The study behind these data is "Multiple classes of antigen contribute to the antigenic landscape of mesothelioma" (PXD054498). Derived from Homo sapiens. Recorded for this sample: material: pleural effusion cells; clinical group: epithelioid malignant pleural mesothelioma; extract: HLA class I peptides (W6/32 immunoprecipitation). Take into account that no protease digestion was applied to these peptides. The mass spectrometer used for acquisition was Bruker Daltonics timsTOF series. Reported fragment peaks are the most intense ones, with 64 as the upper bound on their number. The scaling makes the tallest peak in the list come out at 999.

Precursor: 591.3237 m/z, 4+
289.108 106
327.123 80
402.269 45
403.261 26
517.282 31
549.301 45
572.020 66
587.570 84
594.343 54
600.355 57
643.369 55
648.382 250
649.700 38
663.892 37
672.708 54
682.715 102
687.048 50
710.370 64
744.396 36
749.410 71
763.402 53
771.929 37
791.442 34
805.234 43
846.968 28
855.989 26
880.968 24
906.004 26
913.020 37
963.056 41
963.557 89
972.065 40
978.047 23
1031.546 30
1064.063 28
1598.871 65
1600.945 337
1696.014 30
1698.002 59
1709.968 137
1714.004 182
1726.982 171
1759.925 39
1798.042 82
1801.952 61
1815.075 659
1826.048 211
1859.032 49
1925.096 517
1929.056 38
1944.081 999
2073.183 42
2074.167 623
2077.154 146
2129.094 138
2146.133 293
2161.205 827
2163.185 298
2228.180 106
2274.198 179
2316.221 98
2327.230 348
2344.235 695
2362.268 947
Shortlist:
#1 SNSMQTIQKTTTRRIVDGKVV 90%
PTMs: none; Precursor mass error: -6.0 ppm; Matched intensity: 45%; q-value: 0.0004; Protein match: Keratin, type I cytoskeletal 18 (KRT18, P05783); Protein positions: 399-419; Taxon: Homo sapiens; Observed mass: 2361.266 Da
Labelled peaks:
y4	402.269
y15+++	572.020
y17+++	648.382
y12-H2O++	663.892
y17-H2O++	963.056
y17-NH3++	963.557
y17++	972.065
y14	1600.945
y15-H2O	1696.014
y16-NH3	1798.042
y16	1815.075
y18	2074.167
b19-NH3	2129.094
b19	2146.133
y19	2161.205
b20-NH3	2228.180
precursor	2362.268